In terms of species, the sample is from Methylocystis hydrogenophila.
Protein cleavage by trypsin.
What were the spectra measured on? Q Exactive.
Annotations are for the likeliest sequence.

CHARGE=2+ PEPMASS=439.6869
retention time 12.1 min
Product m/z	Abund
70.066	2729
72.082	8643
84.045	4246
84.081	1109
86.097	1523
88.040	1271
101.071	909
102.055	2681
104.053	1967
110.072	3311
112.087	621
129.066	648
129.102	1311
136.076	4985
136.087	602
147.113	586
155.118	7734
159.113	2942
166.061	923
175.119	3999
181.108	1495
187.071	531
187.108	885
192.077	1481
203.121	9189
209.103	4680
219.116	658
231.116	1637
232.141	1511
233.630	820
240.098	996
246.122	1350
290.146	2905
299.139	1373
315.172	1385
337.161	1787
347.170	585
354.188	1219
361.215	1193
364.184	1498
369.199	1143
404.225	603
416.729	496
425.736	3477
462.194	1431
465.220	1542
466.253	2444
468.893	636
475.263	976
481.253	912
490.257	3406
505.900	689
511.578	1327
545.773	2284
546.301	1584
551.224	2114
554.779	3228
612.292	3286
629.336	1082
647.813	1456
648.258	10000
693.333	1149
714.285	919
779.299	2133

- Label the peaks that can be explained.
  175.12 is y1 +R | 290.15 is y2 +D | 462.19 is y4 +GD | 648.26 is y6 +GE | 779.30 is y7 +M | 231.12 is b2 +VM | 203.12 is a2 | 72.08 is immonium V | 84.05 is immonium E-H2O | 88.04 is immonium D | 102.06 is immonium E | 104.05 is immonium M | 112.09 is immonium R-NH3

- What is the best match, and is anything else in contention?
  VMGEGDDR (0.95)
Probable co-eluting peptide: AHQQADEEERVPHGR/4 at m/z 440.46, with 209.10 is b2 | 232.14 is y2 | 337.16 is b3 | 369.20 is y3 | 465.22 is b4 | 466.25 is y4